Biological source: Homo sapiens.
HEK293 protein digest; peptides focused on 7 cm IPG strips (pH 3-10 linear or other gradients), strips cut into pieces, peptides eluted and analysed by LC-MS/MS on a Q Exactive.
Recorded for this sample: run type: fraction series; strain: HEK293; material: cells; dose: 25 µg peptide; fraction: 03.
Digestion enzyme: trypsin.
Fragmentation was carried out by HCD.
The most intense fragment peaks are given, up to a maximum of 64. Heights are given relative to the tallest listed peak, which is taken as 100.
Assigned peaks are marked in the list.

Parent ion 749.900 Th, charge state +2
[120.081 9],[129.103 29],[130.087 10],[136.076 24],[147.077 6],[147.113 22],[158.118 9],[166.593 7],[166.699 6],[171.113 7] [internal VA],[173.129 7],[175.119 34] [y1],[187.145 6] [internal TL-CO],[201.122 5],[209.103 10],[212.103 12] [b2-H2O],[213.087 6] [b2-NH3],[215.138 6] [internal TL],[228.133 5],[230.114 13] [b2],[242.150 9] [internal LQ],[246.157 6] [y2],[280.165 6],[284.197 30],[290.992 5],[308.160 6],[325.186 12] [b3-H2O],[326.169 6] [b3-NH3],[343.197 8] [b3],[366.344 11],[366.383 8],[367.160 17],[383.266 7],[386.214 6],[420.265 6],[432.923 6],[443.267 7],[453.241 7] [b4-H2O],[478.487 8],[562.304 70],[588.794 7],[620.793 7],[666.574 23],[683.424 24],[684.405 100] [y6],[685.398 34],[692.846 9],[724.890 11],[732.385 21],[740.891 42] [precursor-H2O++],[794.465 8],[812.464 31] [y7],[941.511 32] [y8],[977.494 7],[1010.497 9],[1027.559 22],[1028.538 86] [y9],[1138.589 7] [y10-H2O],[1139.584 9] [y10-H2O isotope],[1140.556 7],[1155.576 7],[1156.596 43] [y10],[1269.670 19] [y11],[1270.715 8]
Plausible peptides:
* QTLQSEQPLQ(deam)VAR: 65%
* QTLQSEQ(deam)PLQVAR: 30%
The fragments leave the site open.
Protein: 26S proteasome regulatory subunit 7 (PSMC2, P35998); Residues: 85-97